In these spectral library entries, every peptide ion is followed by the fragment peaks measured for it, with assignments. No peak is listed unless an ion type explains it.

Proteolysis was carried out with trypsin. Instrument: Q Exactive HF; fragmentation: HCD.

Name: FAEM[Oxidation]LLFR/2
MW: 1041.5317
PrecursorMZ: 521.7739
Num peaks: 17
120.081 100 Imm-F
158.093 2 y1-17
175.119 16 y1
191.118 24 a2
219.113 12 b2
305.161 2 y2-17
322.187 8 y2
348.159 3 b3
435.272 8 y3
461.207 2 AEM[Oxidation]L internal
548.357 12 y4
631.393 10 y5-64
695.393 6 y5
760.435 19 y6-64
824.435 8 y6
831.475 13 y7-64
895.471 6 y7
Conf.: firm, 99%

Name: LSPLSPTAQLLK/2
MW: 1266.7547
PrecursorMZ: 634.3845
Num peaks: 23
129.102 92 y1-18
130.086 21 y1-17
147.113 42 y1
173.128 28 a2
183.113 9 b2-18
201.124 30 b2
242.186 6 y2-18
260.197 11 y2
280.166 18 b3-18
298.177 42 b3
385.210 5 SPLS internal
398.203 12 PTAQ internal
501.344 6 y4
511.291 10 PTAQL internal
534.325 6 y10(2+)
572.373 7 y5
624.376 7 PTAQLL internal
673.431 7 y6
770.478 78 y7
839.498 6 y8-18
857.512 100 y8
970.596 29 y9
1067.648 16 y10
Conf.: firm, 99%

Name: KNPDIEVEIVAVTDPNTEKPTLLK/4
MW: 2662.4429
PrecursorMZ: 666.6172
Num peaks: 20
129.102 100 y1-18
130.086 30 y1-17
147.113 66 y1
226.119 15 b2-17
260.197 21 y2
568.309 21 b5
570.835 47 y10(2+)
628.351 10 y11(2+)
678.874 15 y12(2+)
697.351 77 b6
699.476 12 y6
728.410 13 y13(2+)
763.927 14 y14(2+)
929.571 14 y8
1038.547 43 b9
1043.613 10 y9
1120.583 10 b10-17
1140.663 63 y10
1255.691 13 y11
1356.738 16 y12
Conf.: firm, 99%

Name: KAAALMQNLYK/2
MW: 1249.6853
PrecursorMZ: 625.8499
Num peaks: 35
129.102 100 y1-18
130.086 14 y1-17
136.076 27 Imm-Y
147.113 26 y1
182.129 6 b2-18
183.113 7 b2-17
200.139 8 b2
214.119 3 AAA internal
253.166 3 b3-18
254.149 3 b3-17
256.166 2 AAL internal
271.177 5 b3
292.165 2 y2-18
310.177 14 y2
325.186 2 b4-17
327.203 3 AAAL internal
356.194 3 QNL internal
374.148 3 MQN internal
423.261 3 y3
427.302 2 a5
455.299 6 b5
487.232 4 LMQN internal
537.304 6 y4
586.338 4 b6
665.363 6 y5
714.399 5 b7
796.400 14 y6
811.417 3 b8-17
828.441 9 b8
909.483 10 y7
941.524 5 b9
980.522 8 y8
1051.561 16 y9
1105.576 2 y10-17
1122.598 14 y10
Conf.: firm, 99%

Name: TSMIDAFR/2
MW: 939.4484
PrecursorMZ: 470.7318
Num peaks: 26
120.081 86 Imm-F
129.113 4 Imm-R
157.110 3 y1-18
158.091 16 y1-17
159.076 4 DA-28 internal
161.092 96 a2
171.076 15 b2-18
175.119 100 y1
187.071 3 DA internal
189.087 57 b2
191.084 15 SM-28 internal
217.136 35 MI-28 internal
219.080 8 SM internal
245.132 4 MI internal
302.117 17 b3-18
305.160 18 y2-17
322.187 9 y2
334.140 3 DAF internal
360.158 3 MID internal
376.198 3 y3-17
393.224 51 y3
491.221 4 y4-17
508.252 57 y4
621.335 60 y5
752.375 50 y6
839.408 18 y7
Conf.: firm, 99%